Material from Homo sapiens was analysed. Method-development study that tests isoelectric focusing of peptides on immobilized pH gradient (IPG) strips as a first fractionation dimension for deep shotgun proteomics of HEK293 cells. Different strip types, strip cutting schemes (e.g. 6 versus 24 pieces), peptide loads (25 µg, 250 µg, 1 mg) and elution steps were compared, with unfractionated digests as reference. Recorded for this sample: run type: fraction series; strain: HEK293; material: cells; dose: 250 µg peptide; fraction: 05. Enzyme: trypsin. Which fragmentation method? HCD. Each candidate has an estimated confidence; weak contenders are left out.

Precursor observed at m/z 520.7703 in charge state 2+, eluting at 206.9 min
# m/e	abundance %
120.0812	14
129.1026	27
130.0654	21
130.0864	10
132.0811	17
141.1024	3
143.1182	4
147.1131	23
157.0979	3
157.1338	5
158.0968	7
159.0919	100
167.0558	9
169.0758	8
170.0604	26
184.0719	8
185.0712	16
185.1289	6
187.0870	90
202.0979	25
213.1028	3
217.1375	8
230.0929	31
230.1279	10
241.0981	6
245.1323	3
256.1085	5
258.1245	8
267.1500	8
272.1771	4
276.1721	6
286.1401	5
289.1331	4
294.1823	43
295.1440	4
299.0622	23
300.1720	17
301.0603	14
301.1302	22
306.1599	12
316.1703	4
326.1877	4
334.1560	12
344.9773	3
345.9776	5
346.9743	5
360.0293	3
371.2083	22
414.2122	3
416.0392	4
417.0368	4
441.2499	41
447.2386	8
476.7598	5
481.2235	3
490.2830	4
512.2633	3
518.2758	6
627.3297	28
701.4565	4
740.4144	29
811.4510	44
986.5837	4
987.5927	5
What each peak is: imm W (159.0919) | y(6) (811.4510) | y(2) (294.1823) | y(3) (441.2499) | b(1) (230.0929) | y(5) (740.4144) | y(4) (627.3297) | y(1)-18 (129.1026) | a(1) (202.0979) | y(1) (147.1131) | b(2) (301.1302) | int. ALW (371.2083) | int. LW (300.1720) | imm F (120.0812) | int. WF-28 (306.1599) | int. WF (334.1560) | y(1)-17 (130.0864) | int. LWF (447.2386) | int. FF-28 (267.1500) | int. AL (185.1289) | int. ALWF (518.2758) | y(2)-18 (276.1721) | int. AL-28 (157.1338) | int. LW-28 (272.1771) | int. FF (295.1440) | int. WFF (481.2235) | precursor-17^2+ (512.2633) | b(3) (414.2122)
Sequence: (+43.01)-WALWFFK, 99%
Modifications: carbamylation on the N-terminus; Molecular formula: C56H69N11O9; Error: -1.8 ppm; Share of listed intensity explained: 61%; Precursor neutral mass: 1039.526 Da; Order taken from the database: none